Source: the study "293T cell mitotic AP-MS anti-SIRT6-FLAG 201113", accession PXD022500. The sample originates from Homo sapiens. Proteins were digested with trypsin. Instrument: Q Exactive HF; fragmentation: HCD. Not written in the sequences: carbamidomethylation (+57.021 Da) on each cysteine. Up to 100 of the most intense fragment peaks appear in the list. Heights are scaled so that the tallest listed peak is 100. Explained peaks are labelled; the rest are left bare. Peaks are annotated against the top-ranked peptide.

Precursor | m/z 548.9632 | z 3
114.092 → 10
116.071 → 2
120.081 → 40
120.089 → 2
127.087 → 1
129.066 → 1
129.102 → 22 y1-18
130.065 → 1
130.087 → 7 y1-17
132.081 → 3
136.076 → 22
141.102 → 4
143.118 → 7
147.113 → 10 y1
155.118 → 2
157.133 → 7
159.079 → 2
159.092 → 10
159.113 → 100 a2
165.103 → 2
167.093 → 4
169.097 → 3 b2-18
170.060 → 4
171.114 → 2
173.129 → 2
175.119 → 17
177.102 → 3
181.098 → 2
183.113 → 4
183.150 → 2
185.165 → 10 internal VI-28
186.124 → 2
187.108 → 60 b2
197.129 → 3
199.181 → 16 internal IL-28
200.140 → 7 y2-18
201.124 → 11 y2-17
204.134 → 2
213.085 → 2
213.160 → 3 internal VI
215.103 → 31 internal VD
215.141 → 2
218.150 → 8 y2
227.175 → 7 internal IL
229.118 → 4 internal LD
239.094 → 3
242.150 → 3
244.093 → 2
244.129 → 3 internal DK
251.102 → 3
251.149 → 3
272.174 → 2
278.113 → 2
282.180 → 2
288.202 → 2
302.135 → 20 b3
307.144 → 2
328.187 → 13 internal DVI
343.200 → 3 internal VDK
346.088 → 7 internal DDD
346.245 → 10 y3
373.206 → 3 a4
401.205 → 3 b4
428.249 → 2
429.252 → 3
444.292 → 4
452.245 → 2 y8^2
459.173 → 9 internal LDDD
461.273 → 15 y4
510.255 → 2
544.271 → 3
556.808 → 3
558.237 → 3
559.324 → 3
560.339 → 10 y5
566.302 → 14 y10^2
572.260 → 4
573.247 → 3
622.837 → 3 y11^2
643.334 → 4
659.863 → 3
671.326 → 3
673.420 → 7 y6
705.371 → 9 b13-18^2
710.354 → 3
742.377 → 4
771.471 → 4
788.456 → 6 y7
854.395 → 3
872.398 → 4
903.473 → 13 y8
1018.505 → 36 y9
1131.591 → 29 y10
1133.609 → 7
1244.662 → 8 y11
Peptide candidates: {"SVDVILDDDLVDKAK": "99%"}
Modified residues: none
Elemental formula: C71H121N17O27
Error: +3.6 ppm
Share of listed intensity explained: 67%
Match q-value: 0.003
Taxon: Homo sapiens
Precursor neutral mass: 1643.868 Da
Order not shown by the fragments: S1-V2